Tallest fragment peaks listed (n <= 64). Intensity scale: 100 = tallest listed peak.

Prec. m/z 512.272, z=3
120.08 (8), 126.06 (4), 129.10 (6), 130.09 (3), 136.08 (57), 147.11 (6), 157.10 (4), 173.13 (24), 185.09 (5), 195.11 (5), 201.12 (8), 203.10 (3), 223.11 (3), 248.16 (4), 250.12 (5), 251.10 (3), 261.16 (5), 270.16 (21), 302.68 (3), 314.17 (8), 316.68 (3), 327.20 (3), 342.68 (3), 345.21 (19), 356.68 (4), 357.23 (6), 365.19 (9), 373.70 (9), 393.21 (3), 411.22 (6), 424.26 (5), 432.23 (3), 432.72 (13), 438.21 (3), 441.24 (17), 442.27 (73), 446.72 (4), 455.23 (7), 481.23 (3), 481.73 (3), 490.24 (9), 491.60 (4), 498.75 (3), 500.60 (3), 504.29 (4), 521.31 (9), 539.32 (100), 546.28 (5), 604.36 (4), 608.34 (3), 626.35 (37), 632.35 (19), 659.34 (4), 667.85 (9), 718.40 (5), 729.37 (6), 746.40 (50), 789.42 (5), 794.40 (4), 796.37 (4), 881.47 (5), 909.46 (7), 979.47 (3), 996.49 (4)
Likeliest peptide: TVRFQNYSPPPTK (confidence 99%)
Calculated mass: 1533.7940 Da
Observed mass: 1533.794 Da
Residues the ladder does not order: T1-V2
Peak labels: immonium F = 120.08, y1-H2O = 129.10, y1-NH3 = 130.09, immonium Y = 136.08, y1 = 147.11, internal-SP-CO = 157.10, a2 = 173.13, internal-SP = 185.09, internal-PP = 195.11, b2 = 201.12, internal-YS-CO = 223.11, y2 = 248.16, internal-YS = 251.10, y5^2 = 270.16, b5^2 = 316.68, y3-H2O = 327.20, y3 = 345.21, b3 = 357.23, b6-NH3^2 = 365.19, b6^2 = 373.70, internal-PPPT = 393.21, internal-RFQ = 432.23, y4 = 442.27, b7-NH3^2 = 446.72, b7^2 = 455.23, b8-NH3^2 = 490.24, b8^2 = 498.75, b4 = 504.29, y5-H2O = 521.31, y5 = 539.32, internal-RFQN = 546.28, a5 = 604.36, y6-H2O = 608.34, y6 = 626.35, b5 = 632.35, y11^2 = 667.85, a6 = 718.40, b6-NH3 = 729.37, b6 = 746.40, y7 = 789.42, a7 = 881.47, b7 = 909.46, b8-NH3 = 979.47, b8 = 996.49

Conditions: Conditions of this sample: run type: standard. Fragmentation | HCD. The peptides are synthetic standards.